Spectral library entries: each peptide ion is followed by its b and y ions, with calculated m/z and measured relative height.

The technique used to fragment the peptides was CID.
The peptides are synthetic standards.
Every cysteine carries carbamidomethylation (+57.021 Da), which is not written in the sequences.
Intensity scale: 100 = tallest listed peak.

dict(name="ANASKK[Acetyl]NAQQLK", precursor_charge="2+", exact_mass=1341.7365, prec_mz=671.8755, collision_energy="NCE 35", peakList=[(257.124,8,"b3"),(260.197,13,"y2"),(344.156,11,"b4"),(388.255,13,"y3"),(414.222,2,"b8(2+)"),(436.253,2,"y7(2+)"),(472.251,9,"b5"),(478.251,5,"b9(2+)"),(500.301,23,"y8(2+)"),(516.314,16,"y4"),(542.281,15,"b10(2+)"),(543.817,38,"y9(2+)"),(579.336,71,"y10(2+)"),(587.351,22,"y5"),(598.823,13,"b11(2+)"),(636.357,24,"y11(2+)"),(642.357,29,"b6"),(701.394,59,"y6"),(756.400,13,"b7"),(827.437,18,"b8"),(871.500,100,"y7"),(955.496,18,"b9"),(999.595,27,"y8"),(1083.554,19,"b10"),(1086.627,23,"y9"),(1157.664,8,"y10"),(1196.638,21,"b11")])

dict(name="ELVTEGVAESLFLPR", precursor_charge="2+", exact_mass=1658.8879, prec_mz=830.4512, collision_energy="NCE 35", peakList=[(243.134,1,"b2"),(272.172,49,"y2"),(342.202,4,"b3"),(385.256,65,"y3"),(443.250,2,"b4"),(532.324,62,"y4"),(572.293,7,"b5"),(609.330,1,"y11(2+)"),(629.314,6,"b6"),(645.408,26,"y5"),(659.854,4,"y12(2+)"),(709.388,4,"y13(2+)"),(728.383,22,"b7"),(732.440,47,"y6"),(799.420,16,"b8"),(861.483,48,"y7"),(928.462,19,"b9"),(932.520,100,"y8"),(1015.494,13,"b10"),(1031.588,12,"y9"),(1088.610,53,"y10"),(1128.578,14,"b11"),(1217.652,12,"y11"),(1275.647,55,"b12"),(1318.700,22,"y12"),(1388.731,58,"b13"),(1417.769,2,"y13"),(1485.784,1,"b14")])

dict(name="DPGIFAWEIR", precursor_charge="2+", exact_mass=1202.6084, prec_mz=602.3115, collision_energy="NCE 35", peakList=[(175.119,1,"y1"),(213.087,6,"b2"),(270.108,18,"b3"),(288.203,8,"y2"),(337.685,2,"y5(2+)"),(383.193,23,"b4"),(411.219,1,"y6(2+)"),(417.246,6,"y3"),(496.272,2,"y8(2+)"),(530.261,15,"b5"),(544.798,5,"y9(2+)"),(674.362,20,"y5"),(787.377,6,"b7"),(821.430,100,"y6"),(916.420,6,"b8"),(934.515,3,"y7"),(991.536,4,"y8"),(1029.504,4,"b9")])

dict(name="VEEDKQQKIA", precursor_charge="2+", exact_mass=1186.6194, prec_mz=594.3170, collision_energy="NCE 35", peakList=[(203.139,3,"y2"),(229.118,11,"b2"),(331.234,5,"y3"),(358.161,7,"b3"),(429.204,4,"b7(2+)"),(459.293,2,"y4"),(473.188,10,"b4"),(480.261,10,"y8(2+)"),(493.251,11,"b8(2+)"),(544.783,10,"y9(2+)"),(549.793,100,"b9(2+)"),(587.351,1,"y5"),(715.446,8,"y6"),(729.341,7,"b6"),(830.473,7,"y7"),(857.400,10,"b7"),(959.516,11,"y8"),(985.495,14,"b8")])

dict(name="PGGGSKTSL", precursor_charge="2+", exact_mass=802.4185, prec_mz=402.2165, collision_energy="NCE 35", peakList=[(132.102,6,"y1"),(155.081,24,"b2"),(212.103,9,"b3"),(219.134,21,"y2"),(269.124,6,"b4"),(293.153,3,"b7(2+)"),(296.669,3,"y6(2+)"),(320.182,9,"y3"),(325.179,12,"y7(2+)"),(336.669,24,"b8(2+)"),(356.156,9,"b5"),(448.277,3,"y4"),(484.251,30,"b6"),(535.309,6,"y5"),(585.299,9,"b7"),(592.330,9,"y6"),(649.352,67,"y7"),(672.331,12,"b8"),(706.373,100,"y8")])

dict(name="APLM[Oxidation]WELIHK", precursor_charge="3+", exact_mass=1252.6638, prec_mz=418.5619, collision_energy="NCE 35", peakList=[(147.113,5,"y1"),(169.097,8,"b2"),(199.132,5,"y3(2+)"),(255.674,10,"y4(2+)"),(284.172,5,"y2"),(397.256,40,"y3"),(413.235,18,"y6(2+)"),(429.217,5,"b4"),(486.752,15,"y7(2+)"),(510.340,18,"y4"),(543.294,58,"y8(2+)"),(554.286,10,"b9(2+)"),(591.821,100,"y9(2+)"),(615.296,5,"b5"),(744.339,8,"b6"),(825.462,3,"y6")])

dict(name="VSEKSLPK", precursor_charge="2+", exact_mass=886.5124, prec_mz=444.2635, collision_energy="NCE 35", peakList=[(147.113,5,"y1"),(187.108,10,"b2"),(244.166,37,"y2"),(316.150,1,"b3"),(351.213,5,"y6(2+)"),(357.250,10,"y3"),(394.729,100,"y7(2+)"),(531.277,3,"b5"),(572.377,21,"y5"),(644.361,29,"b6"),(701.419,40,"y6"),(741.414,8,"b7"),(788.451,30,"y7")])

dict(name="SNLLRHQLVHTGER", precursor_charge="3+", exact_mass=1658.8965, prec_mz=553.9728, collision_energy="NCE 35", peakList=[(175.119,8,"y1"),(202.082,12,"b2"),(292.679,1,"b5(2+)"),(300.148,20,"y5(2+)"),(304.162,2,"y2"),(315.166,8,"b3"),(349.683,5,"y6(2+)"),(361.183,17,"y3"),(406.225,4,"y7(2+)"),(425.238,51,"b7(2+)"),(428.250,4,"b4"),(462.231,50,"y4"),(470.254,9,"y8(2+)"),(481.780,100,"b8(2+)"),(531.314,47,"b9(2+)"),(538.783,9,"y9(2+)"),(584.352,8,"b5"),(599.290,97,"y5"),(616.834,14,"y10(2+)"),(650.368,7,"b11(2+)"),(673.376,60,"y11(2+)"),(678.878,4,"b12(2+)"),(698.358,47,"y6"),(721.410,31,"b6"),(729.918,53,"y12(2+)"),(743.400,27,"b13(2+)"),(786.940,4,"y13(2+)"),(811.442,20,"y7"),(849.469,8,"b7"),(939.501,2,"y8"),(962.553,9,"b8"),(1061.621,17,"b9")])

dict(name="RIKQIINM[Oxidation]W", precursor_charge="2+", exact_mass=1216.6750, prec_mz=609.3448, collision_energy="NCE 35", peakList=[(205.097,9,"y1"),(270.192,9,"b2"),(352.133,30,"y2"),(398.287,22,"b3"),(433.782,9,"b7(2+)"),(466.175,39,"y3"),(507.300,35,"b8(2+)"),(526.346,22,"b4"),(579.260,22,"y4"),(639.430,43,"b5"),(692.344,9,"y5"),(752.514,100,"b6"),(820.402,9,"y6"),(866.557,43,"b7"),(948.497,4,"y7")])